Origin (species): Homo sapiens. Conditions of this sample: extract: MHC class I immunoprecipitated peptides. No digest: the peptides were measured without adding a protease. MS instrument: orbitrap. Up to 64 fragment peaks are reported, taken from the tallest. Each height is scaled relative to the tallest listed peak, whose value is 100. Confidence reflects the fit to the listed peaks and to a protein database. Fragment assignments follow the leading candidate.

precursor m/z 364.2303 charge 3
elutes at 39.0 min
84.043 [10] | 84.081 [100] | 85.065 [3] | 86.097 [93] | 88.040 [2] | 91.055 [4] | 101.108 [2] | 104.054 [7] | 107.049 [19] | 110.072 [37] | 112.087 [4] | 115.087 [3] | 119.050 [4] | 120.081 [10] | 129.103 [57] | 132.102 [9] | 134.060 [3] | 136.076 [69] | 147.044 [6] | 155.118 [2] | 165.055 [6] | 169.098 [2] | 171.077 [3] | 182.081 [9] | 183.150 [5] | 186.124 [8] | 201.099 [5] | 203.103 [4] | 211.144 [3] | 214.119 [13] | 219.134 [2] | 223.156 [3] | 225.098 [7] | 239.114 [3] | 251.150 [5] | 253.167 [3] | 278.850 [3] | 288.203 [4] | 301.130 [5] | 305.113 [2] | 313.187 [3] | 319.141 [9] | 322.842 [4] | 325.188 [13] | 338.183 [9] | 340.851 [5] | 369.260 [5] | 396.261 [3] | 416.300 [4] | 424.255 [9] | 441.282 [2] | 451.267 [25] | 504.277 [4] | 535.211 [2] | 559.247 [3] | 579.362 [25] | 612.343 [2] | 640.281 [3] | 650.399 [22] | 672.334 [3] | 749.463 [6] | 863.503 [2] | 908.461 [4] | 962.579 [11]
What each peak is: imm K-NH3 at 84.081; imm L/I at 86.097; imm Y at 136.076; y4 at 579.362; y3 at 451.267; y5 at 650.399; b3-NH3 at 325.188; internal VN at 214.119; y8 at 962.579; y1 at 182.081; b4-NH3 at 424.255; y2 at 338.183; internal VN-CO at 186.124; y6 at 749.463; imm R-NH3 at 112.087; b2-NH3 at 211.144; internal VNV at 313.187; a1 at 101.108; y7 at 863.503; b4 at 441.282
Peptide: KVNVAKLRY (prob. 0.99)
Modified residues: none
Molecular formula: C50H87N15O12
Calculated monoisotopic mass: 1089.6659 Da
Precursor error: +2.9 ppm
Share of listed intensity explained: 59%
Bonds covered: 8 of 8
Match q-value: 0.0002
Organism: Homo sapiens
Precursor neutral mass: 1089.669 Da
Stretches of unproven order: none